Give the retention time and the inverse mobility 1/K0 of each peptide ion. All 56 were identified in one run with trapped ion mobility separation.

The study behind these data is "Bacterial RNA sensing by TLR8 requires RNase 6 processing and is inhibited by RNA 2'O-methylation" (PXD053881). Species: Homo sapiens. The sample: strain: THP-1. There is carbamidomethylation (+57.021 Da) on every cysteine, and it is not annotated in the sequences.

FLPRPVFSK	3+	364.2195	37.0	0.750
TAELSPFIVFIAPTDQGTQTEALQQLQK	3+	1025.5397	90.0	1.075
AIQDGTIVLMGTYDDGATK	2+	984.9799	68.2	1.179
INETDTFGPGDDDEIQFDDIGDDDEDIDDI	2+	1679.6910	88.3	1.451
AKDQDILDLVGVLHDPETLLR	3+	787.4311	88.1	0.965
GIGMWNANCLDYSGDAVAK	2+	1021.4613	70.0	1.177
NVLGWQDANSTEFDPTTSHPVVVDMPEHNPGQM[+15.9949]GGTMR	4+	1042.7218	71.4	0.970
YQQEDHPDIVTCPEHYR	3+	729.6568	27.5	0.933
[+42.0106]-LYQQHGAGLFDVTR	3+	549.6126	63.1	0.786
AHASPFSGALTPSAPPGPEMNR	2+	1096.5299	52.6	1.211
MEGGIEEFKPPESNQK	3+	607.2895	36.6	0.832
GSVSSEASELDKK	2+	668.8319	11.9	0.985
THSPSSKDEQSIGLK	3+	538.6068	8.8	0.828
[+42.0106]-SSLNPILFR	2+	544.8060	73.0	0.853
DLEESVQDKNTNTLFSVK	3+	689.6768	59.0	0.896
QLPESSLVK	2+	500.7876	28.1	0.843
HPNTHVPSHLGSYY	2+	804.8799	23.0	1.038
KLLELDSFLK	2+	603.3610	70.6	0.917
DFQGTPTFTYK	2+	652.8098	50.1	0.943
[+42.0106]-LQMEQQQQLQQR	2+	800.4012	34.0	1.023
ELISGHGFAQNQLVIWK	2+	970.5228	71.1	1.146
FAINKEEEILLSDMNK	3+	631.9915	73.0	0.832
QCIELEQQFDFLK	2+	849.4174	79.3	1.085
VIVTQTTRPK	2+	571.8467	7.8	0.926
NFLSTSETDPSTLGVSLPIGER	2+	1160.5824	82.3	1.250
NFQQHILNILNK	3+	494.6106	64.0	0.770
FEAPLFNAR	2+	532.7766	55.4	0.867
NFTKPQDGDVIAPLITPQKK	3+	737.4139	51.9	1.024
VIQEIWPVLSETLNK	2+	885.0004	85.5	1.124
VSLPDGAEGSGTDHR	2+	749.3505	20.7	0.973
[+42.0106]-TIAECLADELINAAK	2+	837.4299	88.5	1.122
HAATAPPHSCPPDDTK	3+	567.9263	6.5	0.885
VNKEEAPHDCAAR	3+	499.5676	2.8	0.817
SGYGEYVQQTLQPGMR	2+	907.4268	56.2	1.093
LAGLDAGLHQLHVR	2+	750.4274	48.4	1.086
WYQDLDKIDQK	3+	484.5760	39.9	0.791
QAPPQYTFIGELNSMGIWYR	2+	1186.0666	90.3	1.275
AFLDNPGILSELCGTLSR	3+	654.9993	88.2	0.850
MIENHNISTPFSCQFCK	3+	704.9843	53.0	0.895
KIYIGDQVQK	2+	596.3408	15.1	0.928
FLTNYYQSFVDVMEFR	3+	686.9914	90.9	0.929
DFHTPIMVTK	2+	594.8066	41.4	0.909
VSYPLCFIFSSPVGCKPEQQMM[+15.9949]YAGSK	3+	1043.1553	83.5	1.067
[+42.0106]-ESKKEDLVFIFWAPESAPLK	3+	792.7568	85.7	0.947
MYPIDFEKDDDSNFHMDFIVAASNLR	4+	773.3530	85.3	0.927
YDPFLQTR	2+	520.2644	39.8	0.853
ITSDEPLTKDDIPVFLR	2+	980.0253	72.6	1.146
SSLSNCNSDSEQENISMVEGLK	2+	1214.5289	57.4	1.231
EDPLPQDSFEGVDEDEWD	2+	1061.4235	79.9	1.151
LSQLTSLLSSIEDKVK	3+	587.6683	84.6	0.870
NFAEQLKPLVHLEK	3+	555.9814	57.5	0.843
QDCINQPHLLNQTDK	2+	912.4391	28.0	1.089
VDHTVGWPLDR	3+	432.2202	42.5	0.750
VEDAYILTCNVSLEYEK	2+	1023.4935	71.5	1.158
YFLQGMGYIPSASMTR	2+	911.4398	76.9	1.117
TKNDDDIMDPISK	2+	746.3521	29.1	1.000